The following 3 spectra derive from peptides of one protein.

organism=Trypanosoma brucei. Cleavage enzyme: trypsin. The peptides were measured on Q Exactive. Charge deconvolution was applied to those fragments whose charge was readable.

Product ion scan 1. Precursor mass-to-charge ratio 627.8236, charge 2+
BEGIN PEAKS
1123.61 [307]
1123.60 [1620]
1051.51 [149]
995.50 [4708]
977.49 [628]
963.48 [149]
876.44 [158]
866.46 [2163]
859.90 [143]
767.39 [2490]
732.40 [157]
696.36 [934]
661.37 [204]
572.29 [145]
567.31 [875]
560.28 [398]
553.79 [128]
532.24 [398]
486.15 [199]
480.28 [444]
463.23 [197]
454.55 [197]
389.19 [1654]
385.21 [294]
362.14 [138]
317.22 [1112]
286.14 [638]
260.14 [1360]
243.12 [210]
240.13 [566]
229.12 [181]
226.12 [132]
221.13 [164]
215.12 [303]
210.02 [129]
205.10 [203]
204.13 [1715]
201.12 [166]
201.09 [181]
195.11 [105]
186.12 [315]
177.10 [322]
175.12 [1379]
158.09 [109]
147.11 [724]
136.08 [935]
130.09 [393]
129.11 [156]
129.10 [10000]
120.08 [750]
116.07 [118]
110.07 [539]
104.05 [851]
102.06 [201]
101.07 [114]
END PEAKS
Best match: MKEVAESYLGK - 99%
Interpreted peaks: imm E (102.06) | imm M (104.05) | y1-H2O (129.10) | y1-NH3 (130.09) | imm Y (136.08) | y1 (147.11) | y2-H2O (186.12) | internal AE (201.09) | internal EV-CO (201.12) | y2 (204.13) | internal EV (229.12) | b2-NH3 (243.12) | b2 (260.14) | y3 (317.22) | b3 (389.19) | y4 (480.28) | y10-NH3++ (553.79) | y5 (567.31) | y6 (696.36) | y7 (767.39) | y8 (866.46) | y9-H2O (977.49) | y9 (995.50) | b9 (1051.51) | y10 (1123.60)

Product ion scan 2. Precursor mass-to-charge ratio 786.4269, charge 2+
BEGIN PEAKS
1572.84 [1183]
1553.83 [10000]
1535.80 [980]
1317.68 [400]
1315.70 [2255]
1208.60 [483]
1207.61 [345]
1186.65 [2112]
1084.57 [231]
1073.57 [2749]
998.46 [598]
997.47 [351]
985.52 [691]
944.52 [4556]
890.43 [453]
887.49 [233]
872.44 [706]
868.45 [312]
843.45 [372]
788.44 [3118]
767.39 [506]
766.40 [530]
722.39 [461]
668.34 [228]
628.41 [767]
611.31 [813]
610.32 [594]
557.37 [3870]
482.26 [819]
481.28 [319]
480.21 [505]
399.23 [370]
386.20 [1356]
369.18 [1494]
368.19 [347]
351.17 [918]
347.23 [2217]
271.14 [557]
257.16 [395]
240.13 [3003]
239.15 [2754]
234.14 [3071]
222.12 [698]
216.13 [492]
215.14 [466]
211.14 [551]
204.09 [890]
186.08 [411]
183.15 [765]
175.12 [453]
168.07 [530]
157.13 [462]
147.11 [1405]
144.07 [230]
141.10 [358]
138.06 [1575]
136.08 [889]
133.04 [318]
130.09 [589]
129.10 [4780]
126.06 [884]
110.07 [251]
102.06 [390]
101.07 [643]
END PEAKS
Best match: QKELEGVC(cam)APILSK - 99%
Interpreted peaks: a1 (101.07) | imm E (102.06) | y1-H2O (129.10) | y1-NH3 (130.09) | imm C(cam) (133.04) | y1 (147.11) | internal PI-CO (183.15) | internal PI (211.14) | y2-H2O (216.13) | y2 (234.14) | b2-H2O (239.15) | b2-NH3 (240.13) | b2 (257.16) | y3 (347.23) | b3-H2O (368.19) | b3-NH3 (369.18) | b3 (386.20) | internal LEGV (399.23) | b4-H2O (481.28) | b4-NH3 (482.26) | y5 (557.37) | b5-H2O (610.32) | b5-NH3 (611.31) | y13++ (722.39) | b7-H2O (766.40) | b7-NH3 (767.39) | y7 (788.44) | y9 (944.52) | b9-H2O (997.47) | b9-NH3 (998.46) | y10 (1073.57) | y11 (1186.65) | b11-H2O (1207.61) | b11-NH3 (1208.60) | y12 (1315.70)

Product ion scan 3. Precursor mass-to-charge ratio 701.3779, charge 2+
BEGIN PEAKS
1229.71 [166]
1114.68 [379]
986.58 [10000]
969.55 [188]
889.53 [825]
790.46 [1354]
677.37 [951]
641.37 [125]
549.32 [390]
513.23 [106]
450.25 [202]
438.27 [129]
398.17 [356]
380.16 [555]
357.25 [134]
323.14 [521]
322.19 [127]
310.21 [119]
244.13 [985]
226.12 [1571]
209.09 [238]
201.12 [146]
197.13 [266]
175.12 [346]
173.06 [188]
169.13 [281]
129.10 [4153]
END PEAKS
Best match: GDDKPVIQVQFR - 99%
Interpreted peaks: internal PV-CO (169.13) | b2 (173.06) | y1 (175.12) | internal PV (197.13) | internal DK (244.13) | internal PVI (310.21) | y2 (322.19) | b4-H2O (398.17) | internal PVIQ (438.27) | y3 (450.25) | b5 (513.23) | y4 (549.32) | y5 (677.37) | y6 (790.46) | y7 (889.53) | y8-NH3 (969.55) | y8 (986.58) | y9 (1114.68) | y10 (1229.71)

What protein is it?
Heat shock 70 kDa protein 4 (P11145).

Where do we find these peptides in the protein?
GDDKPVIQVQFR (98-109), MKEVAESYLGK (128-138), QKELEGVCAPILSK (599-612).

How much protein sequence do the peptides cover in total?
37 of 661 residues covered (6%).